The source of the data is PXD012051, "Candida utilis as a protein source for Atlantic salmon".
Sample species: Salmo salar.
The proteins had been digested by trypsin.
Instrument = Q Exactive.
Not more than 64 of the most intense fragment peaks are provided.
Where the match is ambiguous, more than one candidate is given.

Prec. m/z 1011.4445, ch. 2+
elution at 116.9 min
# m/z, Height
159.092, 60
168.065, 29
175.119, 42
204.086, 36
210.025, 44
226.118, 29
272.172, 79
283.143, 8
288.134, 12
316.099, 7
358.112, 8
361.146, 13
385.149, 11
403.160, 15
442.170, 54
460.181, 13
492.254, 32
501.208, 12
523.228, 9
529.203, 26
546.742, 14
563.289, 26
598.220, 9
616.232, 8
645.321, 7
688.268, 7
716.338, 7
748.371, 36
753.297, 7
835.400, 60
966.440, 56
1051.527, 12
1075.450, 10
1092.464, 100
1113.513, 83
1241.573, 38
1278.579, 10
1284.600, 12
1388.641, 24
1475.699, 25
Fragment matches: 1113.513 -> y10, 272.172 -> y2, 835.400 -> y8, 966.440 -> y9, 442.170 -> b5-H2O, 175.119 -> y1, 1241.573 -> y11, 748.371 -> y7, 492.254 -> y4, 529.203 -> b6-H2O, 563.289 -> y5, 1388.641 -> y12, 403.160 -> b4, 460.181 -> b5, 288.134 -> a3, 385.149 -> b4-H2O, 616.232 -> b7-H2O
Candidates, best first:
#1 [Gln->pyro-Glu]-QGFSGSSFQFMSGQAGYPR: 0.99
Calculated monoisotopic mass: 2020.8738 Da
Precursor mass error: +0.3 ppm
Matched intensity: 56%
Protein match: Inter-alpha-trypsin inhibitor heavy chain H3 isoform X1 (LOC106583443, A0A1S3P657)
Position in protein: 602-620
Protein's organism: Salmo salar